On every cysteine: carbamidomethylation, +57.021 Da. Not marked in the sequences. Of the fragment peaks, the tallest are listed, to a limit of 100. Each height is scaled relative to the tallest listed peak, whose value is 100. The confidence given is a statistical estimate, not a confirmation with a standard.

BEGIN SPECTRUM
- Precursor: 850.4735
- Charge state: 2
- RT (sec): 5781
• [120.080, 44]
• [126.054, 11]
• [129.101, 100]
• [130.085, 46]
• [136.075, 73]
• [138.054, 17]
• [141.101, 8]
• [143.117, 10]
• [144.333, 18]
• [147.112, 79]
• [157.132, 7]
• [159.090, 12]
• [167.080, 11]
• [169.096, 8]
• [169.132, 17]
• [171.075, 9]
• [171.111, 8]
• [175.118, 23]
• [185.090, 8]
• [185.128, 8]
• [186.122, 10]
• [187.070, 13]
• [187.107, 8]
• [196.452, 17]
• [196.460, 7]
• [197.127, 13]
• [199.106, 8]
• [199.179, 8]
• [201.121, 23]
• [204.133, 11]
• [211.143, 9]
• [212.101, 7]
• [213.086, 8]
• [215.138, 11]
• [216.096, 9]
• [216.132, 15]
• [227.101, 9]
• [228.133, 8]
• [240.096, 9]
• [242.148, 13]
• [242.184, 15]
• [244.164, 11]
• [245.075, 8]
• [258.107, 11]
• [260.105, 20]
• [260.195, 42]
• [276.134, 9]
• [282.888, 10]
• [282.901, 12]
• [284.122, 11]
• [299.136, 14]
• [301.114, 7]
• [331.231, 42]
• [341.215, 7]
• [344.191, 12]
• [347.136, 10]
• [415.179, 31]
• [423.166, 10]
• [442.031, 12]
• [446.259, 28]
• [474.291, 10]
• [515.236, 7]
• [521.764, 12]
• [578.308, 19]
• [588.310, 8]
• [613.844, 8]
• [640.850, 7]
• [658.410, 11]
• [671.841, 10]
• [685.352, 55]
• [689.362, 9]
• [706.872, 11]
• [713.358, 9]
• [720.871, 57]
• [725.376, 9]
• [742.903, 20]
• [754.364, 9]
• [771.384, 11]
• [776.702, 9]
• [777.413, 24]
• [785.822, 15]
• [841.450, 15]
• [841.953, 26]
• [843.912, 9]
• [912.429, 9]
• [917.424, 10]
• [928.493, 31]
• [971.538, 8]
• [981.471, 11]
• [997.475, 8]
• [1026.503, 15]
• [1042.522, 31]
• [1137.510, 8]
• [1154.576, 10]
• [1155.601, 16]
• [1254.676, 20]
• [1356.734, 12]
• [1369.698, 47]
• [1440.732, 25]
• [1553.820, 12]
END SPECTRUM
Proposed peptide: SKQEALRNDLVDALK
P(correct): 99%
Mods: none
Elemental formula: C72H126N22O25
Theoretical neutral mass: 1698.9264 Da
Intensity explained: 45%
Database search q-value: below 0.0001
From protein: F-actin-capping protein subunit beta (CAPZB, A0A671TJJ0)
Location: 261-275
Organism: Sparus aurata
Annotated peaks: 129.101 -> y_1-H2O; 147.112 -> y_1; 720.871 -> b_13(2+); 685.352 -> b_12(2+); 1369.698 -> b_12; 130.085 -> y_1-NH3; 260.195 -> y_2; 331.231 -> y_3; 1042.522 -> b_9; 446.259 -> y_4; 841.953 -> parent-NH3(2+); 1440.732 -> b_13; 777.413 -> b_14(2+); 1254.676 -> b_11; 742.903 -> y_13(2+); 578.308 -> b_10(2+); 1155.601 -> b_10; 216.132 -> b_2; 242.184 -> y_2-H2O; 344.191 -> b_3; 1553.820 -> b_14; 521.764 -> b_9(2+); 1356.734 -> y_12; 658.410 -> y_6; 199.106 -> b_2-NH3

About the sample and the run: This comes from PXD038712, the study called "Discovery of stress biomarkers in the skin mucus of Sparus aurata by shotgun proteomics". Sample from Sparus aurata. Experimental condition: material: skin mucus; treatment: hypoxia. Digestion was done with trypsin. MS instrument: Q Exactive.